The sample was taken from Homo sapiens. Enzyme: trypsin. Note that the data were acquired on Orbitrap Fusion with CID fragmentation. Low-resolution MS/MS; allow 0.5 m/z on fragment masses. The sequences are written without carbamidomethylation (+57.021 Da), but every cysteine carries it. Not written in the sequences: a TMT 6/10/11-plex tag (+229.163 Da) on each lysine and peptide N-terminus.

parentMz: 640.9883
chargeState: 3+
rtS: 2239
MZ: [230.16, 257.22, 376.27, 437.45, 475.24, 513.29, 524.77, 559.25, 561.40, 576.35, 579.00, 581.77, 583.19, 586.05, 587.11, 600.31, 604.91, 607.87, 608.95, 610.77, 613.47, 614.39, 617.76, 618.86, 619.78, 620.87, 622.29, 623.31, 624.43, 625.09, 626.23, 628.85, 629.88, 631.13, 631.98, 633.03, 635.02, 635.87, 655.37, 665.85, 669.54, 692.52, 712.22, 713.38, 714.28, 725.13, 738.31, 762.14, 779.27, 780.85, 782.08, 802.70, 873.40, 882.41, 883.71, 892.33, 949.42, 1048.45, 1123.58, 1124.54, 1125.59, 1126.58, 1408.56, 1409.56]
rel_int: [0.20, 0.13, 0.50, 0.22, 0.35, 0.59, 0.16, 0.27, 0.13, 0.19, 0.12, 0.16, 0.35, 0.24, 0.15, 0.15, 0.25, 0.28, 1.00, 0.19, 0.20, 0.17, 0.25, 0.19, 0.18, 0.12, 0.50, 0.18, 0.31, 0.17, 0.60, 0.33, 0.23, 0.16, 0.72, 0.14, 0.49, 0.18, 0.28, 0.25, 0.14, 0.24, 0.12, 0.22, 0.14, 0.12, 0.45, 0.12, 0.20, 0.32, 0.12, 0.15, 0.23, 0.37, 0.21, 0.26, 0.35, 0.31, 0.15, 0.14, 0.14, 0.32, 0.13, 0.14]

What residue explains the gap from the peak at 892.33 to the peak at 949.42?
Spacing 57.09 -> glycine (G), residue mass 57.02.

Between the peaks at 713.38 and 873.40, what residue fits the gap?
The gap amounts to 160.02; the matching residue is cysteine (C) with carbamidomethylation at residue mass 160.03.

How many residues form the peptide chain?
12 residues long.

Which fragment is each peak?
| m/z | ion |
|---|---|
| 376.27 | y(1) |
| 513.29 | y(2) |
| 257.22 | y(2)²⁺ |
| 713.38 | y(4) |
| 873.40 | y(5) |
| 779.27 | b(4) |
| 892.33 | b(5) |
| 949.42 | b(6) |
| 475.24 | b(6)²⁺ |
| 1048.45 | b(7) |
| 524.77 | b(7)²⁺ |
| 604.91 | b(8)²⁺ |
| 1408.56 | b(10) |
| 1125.59 | y(8)-NH3 |
| 635.02 | parent-H2O³⁺ |
| 714.28 | y(4) iso1 |
| 1409.56 | b(10) iso1 |

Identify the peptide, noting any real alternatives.
CQTCLGVCAEHK
P(correct): 0.99

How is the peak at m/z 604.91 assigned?
Peak at m/z 604.91, assigned b(8)²⁺: the first 8 residues (CQTCLGVC), charge 2+.

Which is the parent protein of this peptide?
Integrin beta-1 (ITGB1, P05556), residues 633 to 644.

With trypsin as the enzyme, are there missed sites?
No, none.

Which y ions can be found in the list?
y1, y2, y4 and y5.